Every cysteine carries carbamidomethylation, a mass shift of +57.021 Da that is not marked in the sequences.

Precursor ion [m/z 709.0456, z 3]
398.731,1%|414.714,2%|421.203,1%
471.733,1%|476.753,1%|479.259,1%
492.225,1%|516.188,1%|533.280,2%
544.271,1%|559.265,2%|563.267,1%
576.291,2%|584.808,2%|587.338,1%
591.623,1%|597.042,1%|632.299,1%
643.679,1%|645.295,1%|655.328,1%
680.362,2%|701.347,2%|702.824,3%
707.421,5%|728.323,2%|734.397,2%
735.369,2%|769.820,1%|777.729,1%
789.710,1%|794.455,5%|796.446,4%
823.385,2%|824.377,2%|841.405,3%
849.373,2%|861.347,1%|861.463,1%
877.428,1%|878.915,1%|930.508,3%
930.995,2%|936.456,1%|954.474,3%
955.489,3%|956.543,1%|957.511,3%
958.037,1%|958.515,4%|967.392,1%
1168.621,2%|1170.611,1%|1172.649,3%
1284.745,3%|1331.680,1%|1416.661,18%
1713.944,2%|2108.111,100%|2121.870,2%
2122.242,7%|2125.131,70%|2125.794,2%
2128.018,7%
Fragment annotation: 707.42 [y6], 794.46 [y7], 957.51 [y8], 479.26 [y8^2], 1284.75 [y10], 930.51 [y14^2], 728.32 [b5], 841.41 [b6], 421.20 [b6^2], 954.47 [b7], 1168.62 [b8], 584.81 [b8^2], 1331.68 [b9], 823.39 [b6-H2O], 824.38 [b6-NH3], 936.46 [b7-H2O], 576.29 [b8-NH3^2], 701.35 [b10-NH3^2], 2125.13 [precursor], 958.52 [y8 13C]
Best hit: QHFEWLLK(+86.04)YSPLHNVK
Confidence: tentative, 40%
Neutral mass: 2124.115 Da

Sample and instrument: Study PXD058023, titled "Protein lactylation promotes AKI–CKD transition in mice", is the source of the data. The specimen is from Mus musculus. The sample: material: kidney. The enzyme used for digestion was trypsin. The experiment used timsTOF Pro as its mass spectrometer. Where isotope peaks gave a fragment's charge, it was converted to its singly charged m/z.